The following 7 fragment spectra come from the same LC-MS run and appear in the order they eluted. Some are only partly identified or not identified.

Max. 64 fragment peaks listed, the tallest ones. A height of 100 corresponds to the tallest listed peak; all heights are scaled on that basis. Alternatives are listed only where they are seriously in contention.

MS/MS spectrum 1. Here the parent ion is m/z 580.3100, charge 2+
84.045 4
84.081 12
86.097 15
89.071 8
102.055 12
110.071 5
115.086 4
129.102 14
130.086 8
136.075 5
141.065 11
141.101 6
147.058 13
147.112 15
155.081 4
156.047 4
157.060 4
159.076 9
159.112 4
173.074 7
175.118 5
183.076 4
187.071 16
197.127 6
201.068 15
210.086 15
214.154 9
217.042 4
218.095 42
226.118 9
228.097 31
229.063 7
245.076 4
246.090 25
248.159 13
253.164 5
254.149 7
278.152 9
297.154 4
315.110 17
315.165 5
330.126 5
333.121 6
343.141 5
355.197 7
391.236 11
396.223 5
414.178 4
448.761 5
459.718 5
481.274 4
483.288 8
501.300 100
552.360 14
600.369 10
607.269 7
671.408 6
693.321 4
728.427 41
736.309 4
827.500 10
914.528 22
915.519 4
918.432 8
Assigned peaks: immonium K-NH3 (84.08), y1-H2O (129.10), y1-NH3 (130.09), y1 (147.11), int. PG (155.08), int. VP (197.13), a2 (218.10), b2 (246.09), y2 (248.16), int. VPG (254.15), b3-H2O (315.11), int. SVGA (315.17), b3 (333.12), int. PGVT (355.20), b4-H2O (414.18), y10-H2O++ (448.76), y5-H2O (483.29), y5 (501.30), y6 (600.37), y7 (671.41), y8 (728.43), y9 (827.50), y10 (914.53)
Sequences that fit:
  AC[+71.0371]SVGAVPGVTK (0.75)
  something else (0.25)

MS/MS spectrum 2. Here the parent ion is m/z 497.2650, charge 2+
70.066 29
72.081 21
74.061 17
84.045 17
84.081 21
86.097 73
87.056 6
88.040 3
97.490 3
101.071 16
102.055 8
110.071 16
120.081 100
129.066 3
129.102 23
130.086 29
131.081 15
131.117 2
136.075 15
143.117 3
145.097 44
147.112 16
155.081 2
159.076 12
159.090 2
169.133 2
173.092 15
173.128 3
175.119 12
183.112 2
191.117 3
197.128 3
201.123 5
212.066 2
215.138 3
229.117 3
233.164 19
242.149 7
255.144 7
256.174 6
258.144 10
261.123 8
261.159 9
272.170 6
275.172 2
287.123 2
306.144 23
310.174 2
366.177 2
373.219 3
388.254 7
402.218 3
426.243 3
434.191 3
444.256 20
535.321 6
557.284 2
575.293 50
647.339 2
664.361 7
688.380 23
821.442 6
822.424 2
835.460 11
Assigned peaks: immonium P (70.07), immonium T (74.06), immonium L/I (86.10), immonium F (120.08), a2 (131.08), int. AT-CO (145.10), int. AT-H2O (155.08), b2 (159.08), int. AT (173.09), y1 (175.12), int. FL-CO (233.16), y2-NH3 (255.14), int. FL (261.16), y2 (272.17), b3 (306.14), y3 (373.22), y4-H2O (426.24), y4 (444.26), y5-H2O (557.28), y5 (575.29), y6 (688.38)
Sequences that fit:
  SAFLMATPR (0.99)
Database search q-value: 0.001; Specificity: one end was not made by the enzyme

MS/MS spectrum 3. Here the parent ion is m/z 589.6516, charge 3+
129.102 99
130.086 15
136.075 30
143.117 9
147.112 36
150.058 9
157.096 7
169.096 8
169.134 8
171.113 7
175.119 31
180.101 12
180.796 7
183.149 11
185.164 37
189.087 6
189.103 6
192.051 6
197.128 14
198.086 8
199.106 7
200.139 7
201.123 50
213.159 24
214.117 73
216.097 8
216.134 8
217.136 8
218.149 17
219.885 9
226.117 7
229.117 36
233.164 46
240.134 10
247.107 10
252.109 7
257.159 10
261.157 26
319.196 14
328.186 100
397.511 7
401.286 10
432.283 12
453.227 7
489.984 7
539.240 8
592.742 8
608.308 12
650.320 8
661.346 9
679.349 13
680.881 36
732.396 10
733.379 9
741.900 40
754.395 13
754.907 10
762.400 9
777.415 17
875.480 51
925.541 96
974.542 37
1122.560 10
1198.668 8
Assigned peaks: y1-H2O (129.10), y1-NH3 (130.09), y1 (147.11), int. ASG-H2O (198.09), y2-H2O (200.14), y2-NH3 (201.12), b3 (214.12), int. ASG (216.10), y2 (218.15), y3 (319.20), y4 (432.28), y6 (661.35), y14-NH3++ (733.38), y14++ (741.90), y7 (762.40), y15++ (777.42), y8 (875.48), y9 (974.54)
Sequences that fit:
  GGVASGLNHVLTNDLTAK (0.99)
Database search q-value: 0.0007; Specificity: one end was not made by the enzyme

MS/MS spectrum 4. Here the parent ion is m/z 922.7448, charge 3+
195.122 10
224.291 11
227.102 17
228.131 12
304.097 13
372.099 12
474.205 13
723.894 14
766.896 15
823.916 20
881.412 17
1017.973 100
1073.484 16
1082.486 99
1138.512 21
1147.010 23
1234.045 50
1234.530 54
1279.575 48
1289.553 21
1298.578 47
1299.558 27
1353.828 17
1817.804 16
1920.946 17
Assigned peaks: int. EC[+71.0371] (304.10), b4 (474.21), y14++ (823.92), y15++ (881.41), y18++ (1017.97), y19-H2O++ (1073.48), y19++ (1082.49), y20-NH3++ (1138.51), y20++ (1147.01), y21++ (1234.05), y22-H2O++ (1289.55), y22++ (1298.58)
Sequences that fit:
  AVEC[+71.0371]EEGSEDDESLREMVELAAQR (0.40)
  something else (0.60)

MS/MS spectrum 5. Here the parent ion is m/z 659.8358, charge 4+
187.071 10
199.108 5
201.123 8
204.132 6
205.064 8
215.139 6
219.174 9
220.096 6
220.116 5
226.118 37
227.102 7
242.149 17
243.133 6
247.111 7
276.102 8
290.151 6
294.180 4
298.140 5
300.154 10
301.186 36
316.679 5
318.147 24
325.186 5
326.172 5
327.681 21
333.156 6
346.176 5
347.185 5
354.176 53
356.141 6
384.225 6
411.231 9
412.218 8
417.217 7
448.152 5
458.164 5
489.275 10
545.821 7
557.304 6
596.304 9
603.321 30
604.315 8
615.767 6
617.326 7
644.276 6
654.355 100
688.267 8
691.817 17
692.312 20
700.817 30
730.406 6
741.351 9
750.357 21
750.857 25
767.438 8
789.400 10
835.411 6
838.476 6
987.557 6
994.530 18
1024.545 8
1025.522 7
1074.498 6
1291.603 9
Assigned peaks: int. GE (187.07), int. EP-CO (199.11), y2 (204.13), int. GM[+15.9949] (205.06), int. PQ (226.12), int. EP (227.10), int. PEA (298.14), int. ALD (300.15), y3 (301.19), y6++ (327.68), int. GM[+15.9949]K (333.16), int. PQQ (354.18), int. EPE (356.14), y7++ (384.23), y8-NH3++ (411.23), y4-NH3 (412.22), b4 (448.15), y5 (557.30), b11++ (615.77), y6 (654.36), b6-NH3 (688.27), b13-H2O++ (691.82), b13-NH3++ (692.31), b13++ (700.82), y21+++ (730.41), b14-H2O++ (741.35), b14++ (750.36), b14++ 13C (750.86), y7 (767.44), b16++ (835.41), y8 (838.48), y10 (1024.55)
Sequences that fit:
  QN[+0.9840]GM[+15.9949]KEPEALDLGVLGEALPQQPGK (0.95)

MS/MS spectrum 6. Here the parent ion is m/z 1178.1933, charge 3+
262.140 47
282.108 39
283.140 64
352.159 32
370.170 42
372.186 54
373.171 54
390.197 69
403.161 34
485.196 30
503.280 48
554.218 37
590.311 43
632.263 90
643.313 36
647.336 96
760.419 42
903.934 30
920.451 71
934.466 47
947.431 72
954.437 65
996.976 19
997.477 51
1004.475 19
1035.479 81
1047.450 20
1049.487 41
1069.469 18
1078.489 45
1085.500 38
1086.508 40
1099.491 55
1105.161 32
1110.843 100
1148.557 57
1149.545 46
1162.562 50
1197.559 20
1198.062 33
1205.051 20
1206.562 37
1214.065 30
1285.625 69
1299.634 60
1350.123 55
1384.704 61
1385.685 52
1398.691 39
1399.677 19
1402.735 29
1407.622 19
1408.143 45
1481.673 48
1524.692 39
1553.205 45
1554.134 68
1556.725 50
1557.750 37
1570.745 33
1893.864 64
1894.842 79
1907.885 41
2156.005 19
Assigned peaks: nothing assigned
Sequences that fit: none found

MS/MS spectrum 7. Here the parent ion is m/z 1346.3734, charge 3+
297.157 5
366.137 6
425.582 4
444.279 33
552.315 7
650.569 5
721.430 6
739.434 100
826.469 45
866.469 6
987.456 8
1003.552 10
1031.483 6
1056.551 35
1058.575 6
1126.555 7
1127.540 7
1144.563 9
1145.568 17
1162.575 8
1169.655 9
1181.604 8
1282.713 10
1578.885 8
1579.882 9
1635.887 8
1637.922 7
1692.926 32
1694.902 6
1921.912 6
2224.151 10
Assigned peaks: int. PAQ (297.16), y4 (444.28), int. PLNNL (552.32), y7-H2O (721.43), y7 (739.43), y8 (826.47), b11-H2O (1031.48), y10 (1056.55), b12-H2O (1144.56), b12-NH3 (1145.57), b12 (1162.58), y11 (1169.66), y12 (1282.71), y15 (1578.89), y15 13C (1579.88), y16 (1635.89), y17 (1692.93)
Sequences that fit:
  LTGGGSNM[+15.9949]TLTLPLNNLVNTSDIGGPAQLLTESPPTPLSK selected as M+2 (0.90)
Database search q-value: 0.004

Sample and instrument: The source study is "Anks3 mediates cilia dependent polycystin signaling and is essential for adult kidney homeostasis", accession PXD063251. Sample origin: Mus musculus. Sample conditions: strain: Pkd1 flox/flox; Pax8rtTA; TetOCre; material: primary kidney cell culture; extract: anti-Anks3 immunoprecipitate, 75 kDa gel band. Peptides were produced with trypsin as the protease. Acquisition instrument: Q Exactive Plus.